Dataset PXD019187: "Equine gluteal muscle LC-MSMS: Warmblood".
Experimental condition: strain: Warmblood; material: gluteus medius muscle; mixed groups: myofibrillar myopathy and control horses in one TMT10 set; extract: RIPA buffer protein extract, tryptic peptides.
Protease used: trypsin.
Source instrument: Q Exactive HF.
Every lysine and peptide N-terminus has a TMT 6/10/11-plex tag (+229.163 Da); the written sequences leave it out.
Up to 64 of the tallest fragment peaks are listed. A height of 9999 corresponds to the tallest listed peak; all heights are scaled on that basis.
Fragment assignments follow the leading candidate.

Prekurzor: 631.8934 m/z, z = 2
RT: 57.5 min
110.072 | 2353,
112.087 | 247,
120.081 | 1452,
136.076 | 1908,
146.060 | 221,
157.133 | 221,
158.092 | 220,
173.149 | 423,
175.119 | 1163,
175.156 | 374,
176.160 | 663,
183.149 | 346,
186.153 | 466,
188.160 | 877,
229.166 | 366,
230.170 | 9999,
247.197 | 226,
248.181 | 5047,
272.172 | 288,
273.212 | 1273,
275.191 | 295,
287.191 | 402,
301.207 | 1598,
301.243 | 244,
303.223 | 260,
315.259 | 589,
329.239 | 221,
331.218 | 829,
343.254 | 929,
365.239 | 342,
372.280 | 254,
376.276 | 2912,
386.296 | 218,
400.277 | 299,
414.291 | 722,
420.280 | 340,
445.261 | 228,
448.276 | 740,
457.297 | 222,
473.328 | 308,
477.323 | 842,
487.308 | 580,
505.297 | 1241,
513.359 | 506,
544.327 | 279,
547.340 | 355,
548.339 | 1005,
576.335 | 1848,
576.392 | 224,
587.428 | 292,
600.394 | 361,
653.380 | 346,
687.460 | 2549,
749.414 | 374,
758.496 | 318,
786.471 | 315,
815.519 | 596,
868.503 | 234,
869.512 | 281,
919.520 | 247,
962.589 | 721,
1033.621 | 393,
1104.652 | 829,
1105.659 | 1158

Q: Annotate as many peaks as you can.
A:
immonium F 120.081
cleaved tag 230.170
a1 273.212
b1 301.207
y1 376.276
a2 420.280
b2 448.276
y2 477.323
b3 505.297
a4 548.339
b4 576.335
y4 687.460
y5 758.496
b6 786.471
y6 815.519
b7-H2O 869.512
y7 962.589

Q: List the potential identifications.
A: AFGAPLTK
Est. probability: 99%

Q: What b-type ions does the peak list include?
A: b1, b2, b3, b4 and b6.

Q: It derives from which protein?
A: Short-chain specific acyl-CoA dehydrogenase, mitochondrial (ACADS, A0A3Q2H021), residues 299 to 306 (shared; other genes: 1).